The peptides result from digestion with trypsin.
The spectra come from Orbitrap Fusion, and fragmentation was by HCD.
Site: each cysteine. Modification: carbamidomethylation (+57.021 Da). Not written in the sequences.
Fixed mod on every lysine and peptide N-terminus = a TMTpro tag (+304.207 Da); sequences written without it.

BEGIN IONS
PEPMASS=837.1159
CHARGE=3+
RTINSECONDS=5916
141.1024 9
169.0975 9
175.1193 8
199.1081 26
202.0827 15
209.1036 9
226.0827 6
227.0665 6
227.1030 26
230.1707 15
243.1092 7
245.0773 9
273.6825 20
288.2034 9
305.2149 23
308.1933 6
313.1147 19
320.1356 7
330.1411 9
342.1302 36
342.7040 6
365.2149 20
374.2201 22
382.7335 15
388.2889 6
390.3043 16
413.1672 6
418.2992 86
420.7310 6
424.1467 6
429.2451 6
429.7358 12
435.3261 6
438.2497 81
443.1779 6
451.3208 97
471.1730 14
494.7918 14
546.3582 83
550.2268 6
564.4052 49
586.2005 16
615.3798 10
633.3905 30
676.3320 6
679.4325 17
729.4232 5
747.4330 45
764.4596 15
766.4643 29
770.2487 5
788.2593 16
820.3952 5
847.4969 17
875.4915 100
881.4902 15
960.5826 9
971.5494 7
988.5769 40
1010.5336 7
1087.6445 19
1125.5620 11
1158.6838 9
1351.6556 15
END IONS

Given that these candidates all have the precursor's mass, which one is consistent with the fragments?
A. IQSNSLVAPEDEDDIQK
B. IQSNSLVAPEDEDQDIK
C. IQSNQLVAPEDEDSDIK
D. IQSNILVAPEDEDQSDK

Best fit: C

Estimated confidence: confident
Ions assigned: 141.10 AP-CO internal | 169.10 AP internal | 199.11 PE-CO internal | 202.08 SN internal | 227.07 ED-H2O internal | 227.10 PE internal | 243.11 NQ internal | 245.08 ED internal | 305.21 whole tag | 330.14 QSN internal | 342.13 PED internal | 390.30 a1 | 413.17 APED internal | 418.30 b1 | 451.32 y1 | 471.17 PEDE internal | 546.36 b2 | 564.41 y2 | 586.20 PEDED internal | 615.38 b3-H2O | 633.39 b3 | 676.33 y9 2+ | 679.43 y3 | 729.42 b4-H2O | 747.43 b4 | 766.46 y4 | 847.50 a5 | 875.49 b5 | 881.49 y5 | 960.58 a6 | 971.55 b6-NH3 | 988.58 b6 | 1010.53 y6 | 1087.64 b7 | 1125.56 y7 | 1158.68 b8 | 1351.66 y9